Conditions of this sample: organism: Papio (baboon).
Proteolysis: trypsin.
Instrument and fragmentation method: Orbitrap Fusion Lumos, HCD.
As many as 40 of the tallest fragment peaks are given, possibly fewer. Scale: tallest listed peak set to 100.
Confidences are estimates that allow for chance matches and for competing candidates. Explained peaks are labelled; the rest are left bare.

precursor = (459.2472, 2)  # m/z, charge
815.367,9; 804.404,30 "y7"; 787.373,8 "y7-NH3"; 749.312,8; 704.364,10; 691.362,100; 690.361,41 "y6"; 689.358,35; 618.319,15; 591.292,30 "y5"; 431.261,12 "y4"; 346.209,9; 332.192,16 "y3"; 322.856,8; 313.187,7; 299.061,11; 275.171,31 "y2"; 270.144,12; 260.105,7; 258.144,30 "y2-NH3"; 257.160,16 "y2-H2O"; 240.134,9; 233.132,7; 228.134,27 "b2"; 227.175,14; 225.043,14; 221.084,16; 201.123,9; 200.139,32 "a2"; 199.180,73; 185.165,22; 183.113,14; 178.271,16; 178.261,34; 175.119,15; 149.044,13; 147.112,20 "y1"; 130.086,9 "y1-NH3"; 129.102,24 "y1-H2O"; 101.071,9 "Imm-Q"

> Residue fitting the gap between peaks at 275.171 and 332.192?
Observed 57.021, residue mass 57.021, matched to glycine (G).

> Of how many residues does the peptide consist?
Its length is 8 residues.

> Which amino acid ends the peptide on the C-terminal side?
K = lysine.

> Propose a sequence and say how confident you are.
1. INVC[Carbamidomethyl]VGQK - confident

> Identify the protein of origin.
WD repeat-containing protein 37 (WDR37, A0A2I3N2U1, Papio anubis), residues 415 to 422.

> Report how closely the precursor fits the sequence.
Calc. m/z 459.2473, error -0.2 ppm.

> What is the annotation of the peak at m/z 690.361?
The ion y6 gives the peak at m/z 690.361; it corresponds to the last 6 residues (VCVGQK), charge 1+.